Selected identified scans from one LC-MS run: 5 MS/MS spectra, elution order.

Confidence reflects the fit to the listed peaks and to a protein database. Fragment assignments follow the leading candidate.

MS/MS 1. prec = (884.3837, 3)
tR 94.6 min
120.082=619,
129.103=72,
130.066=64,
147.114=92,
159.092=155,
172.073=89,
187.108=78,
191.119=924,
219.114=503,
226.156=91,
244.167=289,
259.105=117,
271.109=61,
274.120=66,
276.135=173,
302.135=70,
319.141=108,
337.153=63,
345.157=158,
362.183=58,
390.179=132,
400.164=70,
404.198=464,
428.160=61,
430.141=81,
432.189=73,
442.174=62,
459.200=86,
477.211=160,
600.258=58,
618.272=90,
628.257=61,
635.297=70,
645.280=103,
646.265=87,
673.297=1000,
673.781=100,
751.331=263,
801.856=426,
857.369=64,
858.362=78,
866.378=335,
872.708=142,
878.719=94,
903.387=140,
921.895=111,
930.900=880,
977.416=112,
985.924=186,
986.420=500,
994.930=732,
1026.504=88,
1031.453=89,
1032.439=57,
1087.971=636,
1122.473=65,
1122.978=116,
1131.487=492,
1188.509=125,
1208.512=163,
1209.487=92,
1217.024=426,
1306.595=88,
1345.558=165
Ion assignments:
y1 +K: 147.114
y2 +P: 244.167
y3 +C[+57.0215]: 404.198
y6 +PGD: 673.297
y6++: 337.153
y8 +TE: 903.387
y10 +GA: 1031.453
y13 +PGC[+57.0215]: 1345.558
y14++ +R: 751.331
y15++ +T: 801.856
y16++ +E: 866.378
y17++ +E: 930.900
y18++ +Q: 994.930
y19++ +W: 1087.971
y20++ +S: 1131.487
y21++ +N: 1188.509
y22++ +G: 1217.024
b2 +AF: 219.114
b3 +G: 276.135
b4 +N: 390.179
b5 +S: 477.211
b11: 1306.595
y1-H2O: 129.103
y2-H2O: 226.156
y16-H2O++: 857.369
y17-H2O++: 921.895
y18-H2O++: 985.924
y18-NH3++: 986.420
y20-H2O++: 1122.473
y20-NH3++: 1122.978
y22-NH3++: 1208.512
b5-H2O: 459.200
b6-H2O: 645.280
b6-NH3: 646.265
a2: 191.119
a4: 362.183
int(GN): 172.073
int(GNS): 259.105
int(SW): 274.120
int(ATE): 302.135
int(FGN): 319.141
int(PGDC[+57.0215]): 430.141
immonium F: 120.082
immonium W: 159.092
Match: AFGNSWQEETRPGC[+57.0215]GATEPGDC[+57.0215]PK (99%)
Precursor error: +4.4 ppm
Explained intensity: 87%
From protein: IgGFc-binding protein (FCGBP, Q9Y6R7)
Precursor neutral mass: 2650.129 Da
Order not fixed by the main ion series: A1-F2, P12-C14, G15-A16, T17-E18, P19-D21

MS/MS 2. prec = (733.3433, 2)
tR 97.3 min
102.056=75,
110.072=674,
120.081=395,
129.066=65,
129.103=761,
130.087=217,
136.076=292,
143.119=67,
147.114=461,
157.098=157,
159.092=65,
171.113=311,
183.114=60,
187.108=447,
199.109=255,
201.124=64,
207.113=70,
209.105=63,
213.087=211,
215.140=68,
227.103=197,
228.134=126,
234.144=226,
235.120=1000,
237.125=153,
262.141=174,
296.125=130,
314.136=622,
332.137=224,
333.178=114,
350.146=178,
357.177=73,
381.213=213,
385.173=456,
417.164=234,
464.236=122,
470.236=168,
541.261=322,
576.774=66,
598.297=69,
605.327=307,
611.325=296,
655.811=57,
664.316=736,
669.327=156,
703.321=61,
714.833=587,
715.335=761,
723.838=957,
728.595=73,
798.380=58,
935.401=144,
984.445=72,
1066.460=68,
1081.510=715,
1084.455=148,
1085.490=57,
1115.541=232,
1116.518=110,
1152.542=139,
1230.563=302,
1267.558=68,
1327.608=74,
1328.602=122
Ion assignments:
y1 +K: 147.114
y2 +D: 262.141
y3 +A: 333.178
y4 +H: 470.236
y5 +Q: 598.297
y6 +A: 669.327
y7 +E: 798.380
y8 +W: 984.445
y9 +P: 1081.510
y9++: 541.261
y10 +A: 1152.542
y10++: 576.774
y11 +D: 1267.558
b2 +PT: 199.109
b3 +D: 314.136
b4 +A: 385.173
y1-H2O: 129.103
y1-NH3: 130.087
b3-H2O: 296.125
a2: 171.113
a4: 357.177
immonium E: 102.056
immonium H: 110.072
immonium W: 159.092
Match: PTDAPWEAQHADK (99%)
Precursor error: +5.9 ppm
Explained intensity: 39%
From protein: Amine oxidase [flavin-containing] A (MAOA, P21397)
Precursor neutral mass: 1464.672 Da
Order not fixed by the main ion series: P1-T2

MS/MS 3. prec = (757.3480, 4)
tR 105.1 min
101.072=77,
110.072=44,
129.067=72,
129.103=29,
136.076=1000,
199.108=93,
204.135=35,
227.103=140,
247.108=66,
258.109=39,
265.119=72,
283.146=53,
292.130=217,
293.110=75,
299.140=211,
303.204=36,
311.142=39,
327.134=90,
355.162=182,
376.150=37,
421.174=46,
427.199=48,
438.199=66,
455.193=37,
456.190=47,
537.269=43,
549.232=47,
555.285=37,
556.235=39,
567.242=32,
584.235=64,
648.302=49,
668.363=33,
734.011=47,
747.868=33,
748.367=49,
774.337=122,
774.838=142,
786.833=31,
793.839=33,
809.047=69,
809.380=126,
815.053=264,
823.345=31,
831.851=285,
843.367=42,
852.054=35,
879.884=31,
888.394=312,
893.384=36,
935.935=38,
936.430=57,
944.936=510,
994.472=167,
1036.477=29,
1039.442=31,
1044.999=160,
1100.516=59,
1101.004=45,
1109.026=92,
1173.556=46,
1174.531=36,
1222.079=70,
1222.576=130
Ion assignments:
y2 +GK: 204.135
y3 +V: 303.204
y12++: 774.337
y13++ +D: 831.851
y14++ +I: 888.394
y15++ +L: 944.936
y16++ +V: 994.472
y17++ +T: 1044.999
y18++ +Q: 1109.026
y19++ +E: 1173.556
y20++ +P: 1222.079
y20+++: 815.053
b2 +GA: 129.067
b3 +Y: 292.130
b4 +Y: 455.193
b5 +E: 584.235
b9: 1039.442
y1-H2O: 129.103
y7-H2O: 843.367
y13-NH3++: 823.345
y14-NH3++: 879.884
y15-H2O++: 935.935
y15-NH3++: 936.430
y17-NH3++: 1036.477
y18-NH3++: 1100.516
a2: 101.072
a4: 427.199
int(EP-CO): 199.108
int(EP): 227.103
int(EQ): 258.109
int(YY-CO): 299.140
int(YY): 327.134
int(PEQ): 355.162
int(PEQTVL): 668.363
immonium H: 110.072
immonium Y: 136.076
y12++ isotope: 774.838
y20++ isotope: 1222.576
Match: GAYYEPEQTVLIDNC[+57.0215]RQQC[+57.0215]TC[+57.0215]HVGK (99%)
Precursor error: +4.9 ppm
Explained intensity: 80%
From protein: IgGFc-binding protein (FCGBP, Q9Y6R7)
Precursor neutral mass: 3025.363 Da
Order not fixed by the main ion series: G1-A2, N14-H22, G24-K25

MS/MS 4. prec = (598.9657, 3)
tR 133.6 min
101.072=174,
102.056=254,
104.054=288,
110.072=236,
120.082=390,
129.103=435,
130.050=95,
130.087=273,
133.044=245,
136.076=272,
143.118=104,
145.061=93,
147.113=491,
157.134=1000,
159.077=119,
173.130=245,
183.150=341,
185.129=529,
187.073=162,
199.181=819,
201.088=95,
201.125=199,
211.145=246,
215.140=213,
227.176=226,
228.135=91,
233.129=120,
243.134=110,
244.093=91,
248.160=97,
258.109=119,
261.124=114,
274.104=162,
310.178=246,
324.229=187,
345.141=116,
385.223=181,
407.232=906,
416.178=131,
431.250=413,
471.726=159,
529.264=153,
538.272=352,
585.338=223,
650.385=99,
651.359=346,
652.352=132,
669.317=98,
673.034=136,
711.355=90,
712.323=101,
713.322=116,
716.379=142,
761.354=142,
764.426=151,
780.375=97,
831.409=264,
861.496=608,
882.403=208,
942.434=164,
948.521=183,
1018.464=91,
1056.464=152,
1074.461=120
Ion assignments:
y1 +K: 147.113
y2 +Y: 310.178
y3 +P: 407.232
y4 +M: 538.272
y5 +I: 651.359
y7 +PI: 861.496
y7++: 431.250
y8 +S: 948.521
b2 +AL: 185.129
b6: 529.264
y1-H2O: 129.103
y1-NH3: 130.087
y4-NH3++: 261.124
b8-H2O: 669.317
a2: 157.134
int(SG): 145.061
int(AS): 159.077
int(LS-CO): 173.130
int(PI-CO): 183.150
int(GE): 187.073
int(II-CO): 199.181
int(EA): 201.088
int(LS): 201.125
int(PI): 211.145
int(II): 227.176
int(GEA): 258.109
int(SGE): 274.104
int(PII): 324.229
int(SGEA): 345.141
immonium E: 102.056
immonium M: 104.054
immonium C(cam): 133.044
immonium Y: 136.076
Match: ALSGEAASC[+57.0215]SPIIMPYK (99%)
Precursor error: +3.4 ppm
Explained intensity: 69%
From protein: Ensconsin (MAP7, Q14244)
Precursor neutral mass: 1793.875 Da
Order not fixed by the main ion series: A1-L2, S3-A6, A7-C9, P11-I12

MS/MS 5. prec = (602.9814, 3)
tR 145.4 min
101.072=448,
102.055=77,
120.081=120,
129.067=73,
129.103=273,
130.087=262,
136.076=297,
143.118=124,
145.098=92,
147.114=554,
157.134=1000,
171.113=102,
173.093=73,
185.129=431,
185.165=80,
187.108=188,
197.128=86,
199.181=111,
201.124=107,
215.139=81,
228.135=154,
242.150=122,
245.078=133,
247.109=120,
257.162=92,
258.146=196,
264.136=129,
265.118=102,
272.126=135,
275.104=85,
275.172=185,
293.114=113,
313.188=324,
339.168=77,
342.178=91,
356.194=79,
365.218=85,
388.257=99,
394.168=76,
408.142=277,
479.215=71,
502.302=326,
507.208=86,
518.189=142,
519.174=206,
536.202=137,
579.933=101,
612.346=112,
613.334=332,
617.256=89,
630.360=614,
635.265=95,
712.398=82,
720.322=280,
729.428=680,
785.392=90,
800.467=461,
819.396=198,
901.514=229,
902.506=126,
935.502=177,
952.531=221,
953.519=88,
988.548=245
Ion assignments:
y1 +K: 147.114
y2 +Q: 275.172
y3 +L: 388.257
y4 +N: 502.302
y5 +Q: 630.360
y6 +V: 729.428
y6++: 365.218
y7 +A: 800.467
y8 +T: 901.514
y9 +S: 988.548
b2 +AL: 185.129
b3 +Q: 313.188
b6 +YED: 720.322
b7 +V: 819.396
y1-H2O: 129.103
y1-NH3: 130.087
y2-H2O: 257.162
y2-NH3: 258.146
y5-NH3: 613.334
y6-NH3: 712.398
a2: 157.134
int(AV-CO): 143.118
int(TA-CO): 145.098
int(AV): 171.113
int(TA): 173.093
int(VS): 187.108
int(VQ): 228.135
int(LQ): 242.150
int(ED): 245.078
int(YE-CO): 265.118
int(YE-H2O): 275.104
int(YE): 293.114
int(VQN): 342.178
int(QNL): 356.194
int(YED): 408.142
int(YEDV): 507.208
int(QYED): 536.202
immonium Q: 101.072
immonium E: 102.055
immonium Y: 136.076
Match: ALQYEDVSTAVQNLQK (99%)
Precursor error: +3.6 ppm
Explained intensity: 78%
From protein: Vacuolar protein sorting-associated protein VTA1 homolog (VTA1, Q9NP79)
Precursor neutral mass: 1805.922 Da
Order not fixed by the main ion series: A1-L2, Y4-D6

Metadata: Organism of origin: Homo sapiens. Recorded for this sample: material: colorectal tissue, microdissected cells (FFPE); clinical group: adenoma. Fragmentation was carried out by HCD.